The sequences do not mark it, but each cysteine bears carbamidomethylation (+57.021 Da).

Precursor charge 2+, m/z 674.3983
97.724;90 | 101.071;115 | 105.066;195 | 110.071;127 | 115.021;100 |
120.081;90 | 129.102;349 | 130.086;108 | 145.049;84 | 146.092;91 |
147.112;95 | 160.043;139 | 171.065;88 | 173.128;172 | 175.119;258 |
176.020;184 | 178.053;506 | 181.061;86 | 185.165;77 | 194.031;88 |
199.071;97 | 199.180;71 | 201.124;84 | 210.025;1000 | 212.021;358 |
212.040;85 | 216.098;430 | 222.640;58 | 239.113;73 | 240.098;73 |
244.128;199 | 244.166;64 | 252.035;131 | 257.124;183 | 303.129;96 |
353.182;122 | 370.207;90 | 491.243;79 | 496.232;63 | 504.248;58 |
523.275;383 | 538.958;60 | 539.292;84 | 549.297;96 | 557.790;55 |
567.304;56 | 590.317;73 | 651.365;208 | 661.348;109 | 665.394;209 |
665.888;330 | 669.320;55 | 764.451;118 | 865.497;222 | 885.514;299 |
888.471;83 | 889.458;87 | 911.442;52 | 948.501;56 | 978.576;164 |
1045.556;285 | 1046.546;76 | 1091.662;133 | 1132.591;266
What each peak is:
175.119	y1 +R
523.275	y4 +PNH
651.365	y5 +K
764.451	y6 +L
865.497	y7 +T
978.576	y8 +L
1091.662	y9 +L
257.124	b2 +QQ
370.207	b3 +L
239.113	b2-H2O
240.098	b2-NH3
353.182	b3-NH3
567.304	b5-NH3
101.071	a1
665.394	prec-H2O++
665.888	prec-NH3++
110.071	imm. H
Shortlist:
#1 QQLLTLKPNHR - 99%
Calculated monoisotopic mass: 1346.7783 Da
Share of listed intensity explained: 29%
Measured neutral mass: 1346.782 Da
Residues whose order the peaks leave open: P8-H10

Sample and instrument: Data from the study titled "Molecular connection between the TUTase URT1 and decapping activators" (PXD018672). Sampled organism(s): Arabidopsis thaliana. Proteolytic enzyme: trypsin.